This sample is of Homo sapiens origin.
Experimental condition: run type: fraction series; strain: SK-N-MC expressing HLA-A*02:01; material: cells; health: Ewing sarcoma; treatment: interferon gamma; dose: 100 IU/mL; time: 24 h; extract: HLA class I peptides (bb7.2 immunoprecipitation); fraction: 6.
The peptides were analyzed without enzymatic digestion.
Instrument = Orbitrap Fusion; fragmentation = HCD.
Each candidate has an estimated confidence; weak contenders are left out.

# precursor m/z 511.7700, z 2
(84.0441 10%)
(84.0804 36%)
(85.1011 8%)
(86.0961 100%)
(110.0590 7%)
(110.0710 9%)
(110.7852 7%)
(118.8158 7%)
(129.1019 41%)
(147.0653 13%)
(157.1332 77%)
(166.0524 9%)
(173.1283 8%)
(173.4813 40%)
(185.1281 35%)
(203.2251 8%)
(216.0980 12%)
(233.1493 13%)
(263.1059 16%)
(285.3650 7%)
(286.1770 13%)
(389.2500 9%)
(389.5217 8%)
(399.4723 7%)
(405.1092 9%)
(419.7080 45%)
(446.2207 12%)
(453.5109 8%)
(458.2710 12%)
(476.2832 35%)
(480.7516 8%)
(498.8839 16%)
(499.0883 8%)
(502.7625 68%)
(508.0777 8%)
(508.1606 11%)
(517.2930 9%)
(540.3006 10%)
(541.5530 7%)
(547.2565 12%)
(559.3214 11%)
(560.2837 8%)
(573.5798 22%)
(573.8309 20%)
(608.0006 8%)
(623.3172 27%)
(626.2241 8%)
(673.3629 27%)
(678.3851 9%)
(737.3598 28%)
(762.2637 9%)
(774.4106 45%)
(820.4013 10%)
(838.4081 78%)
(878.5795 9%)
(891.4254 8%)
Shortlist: {"ALTNM(ox)SRTL": "99%"}
PTMs: oxidation on M5
Molecular formula: C41H75N13O15S
Theoretical neutral mass: 1021.5226 Da
Matched intensity: 61%
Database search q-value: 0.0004
Protein match: Polymerase delta-interacting protein 3 (POLDIP3, Q9BY77)
Species: Homo sapiens
Residues the ladder does not order: A1-L2
Fragment ions:
(84.0441 10%) = ?
(84.0804 36%) = ?
(85.1011 8%) = ?
(86.0961 100%) = immonium L/I
(110.0590 7%) = ?
(110.0710 9%) = ?
(110.7852 7%) = ?
(118.8158 7%) = ?
(129.1019 41%) = ?
(147.0653 13%) = ?
(157.1332 77%) = a2
(166.0524 9%) = ?
(173.1283 8%) = ?
(173.4813 40%) = ?
(185.1281 35%) = b2
(203.2251 8%) = ?
(216.0980 12%) = int TN
(233.1493 13%) = y2
(263.1059 16%) = ?
(285.3650 7%) = ?
(286.1770 13%) = b3
(389.2500 9%) = y3
(389.5217 8%) = ?
(399.4723 7%) = ?
(405.1092 9%) = ?
(419.7080 45%) = y7(2+)
(446.2207 12%) = b8(2+)
(453.5109 8%) = ?
(458.2710 12%) = y4-H2O
(476.2832 35%) = y4
(480.7516 8%) = ?
(498.8839 16%) = ?
(499.0883 8%) = ?
(502.7625 68%) = prec-H2O(2+)
(508.0777 8%) = ?
(508.1606 11%) = ?
(517.2930 9%) = ?
(540.3006 10%) = ?
(541.5530 7%) = ?
(547.2565 12%) = b5
(559.3214 11%) = y5-CH4SO
(560.2837 8%) = ?
(573.5798 22%) = ?
(573.8309 20%) = ?
(608.0006 8%) = ?
(623.3172 27%) = y5
(626.2241 8%) = ?
(673.3629 27%) = y6-CH4SO
(678.3851 9%) = ?
(737.3598 28%) = y6
(762.2637 9%) = ?
(774.4106 45%) = y7-CH4SO
(820.4013 10%) = y7-H2O
(838.4081 78%) = y7
(878.5795 9%) = ?
(891.4254 8%) = ?